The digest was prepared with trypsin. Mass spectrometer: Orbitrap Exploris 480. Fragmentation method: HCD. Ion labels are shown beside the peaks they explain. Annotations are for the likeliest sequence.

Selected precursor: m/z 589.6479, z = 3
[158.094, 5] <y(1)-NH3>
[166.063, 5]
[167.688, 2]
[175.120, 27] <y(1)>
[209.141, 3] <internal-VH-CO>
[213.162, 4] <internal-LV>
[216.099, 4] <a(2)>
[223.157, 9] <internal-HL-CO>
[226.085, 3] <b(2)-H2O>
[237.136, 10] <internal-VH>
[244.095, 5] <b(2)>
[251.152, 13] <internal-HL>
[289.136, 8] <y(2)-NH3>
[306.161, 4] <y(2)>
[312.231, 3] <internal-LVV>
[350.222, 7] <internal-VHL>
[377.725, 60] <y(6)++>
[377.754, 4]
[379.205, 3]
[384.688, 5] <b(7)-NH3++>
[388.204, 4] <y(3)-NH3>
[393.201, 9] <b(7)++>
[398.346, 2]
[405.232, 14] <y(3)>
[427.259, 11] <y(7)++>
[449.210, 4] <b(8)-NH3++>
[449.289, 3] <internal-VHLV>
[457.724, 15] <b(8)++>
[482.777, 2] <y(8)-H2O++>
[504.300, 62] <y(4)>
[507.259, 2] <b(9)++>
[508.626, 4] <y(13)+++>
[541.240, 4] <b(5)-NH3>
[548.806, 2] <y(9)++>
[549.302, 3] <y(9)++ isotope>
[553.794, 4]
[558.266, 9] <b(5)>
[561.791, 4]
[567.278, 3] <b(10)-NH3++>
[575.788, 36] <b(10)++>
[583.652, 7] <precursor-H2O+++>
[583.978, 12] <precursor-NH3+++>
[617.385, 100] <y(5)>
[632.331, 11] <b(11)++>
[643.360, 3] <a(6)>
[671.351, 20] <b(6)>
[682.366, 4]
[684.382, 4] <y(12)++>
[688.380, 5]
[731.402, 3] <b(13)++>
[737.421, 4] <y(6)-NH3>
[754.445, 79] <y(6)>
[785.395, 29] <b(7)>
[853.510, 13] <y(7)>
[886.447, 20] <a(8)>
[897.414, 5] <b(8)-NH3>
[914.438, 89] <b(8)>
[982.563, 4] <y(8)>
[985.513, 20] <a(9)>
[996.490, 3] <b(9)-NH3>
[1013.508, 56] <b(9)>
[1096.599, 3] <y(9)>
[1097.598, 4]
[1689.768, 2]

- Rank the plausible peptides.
  NERSALNEVHLVVMR [secure]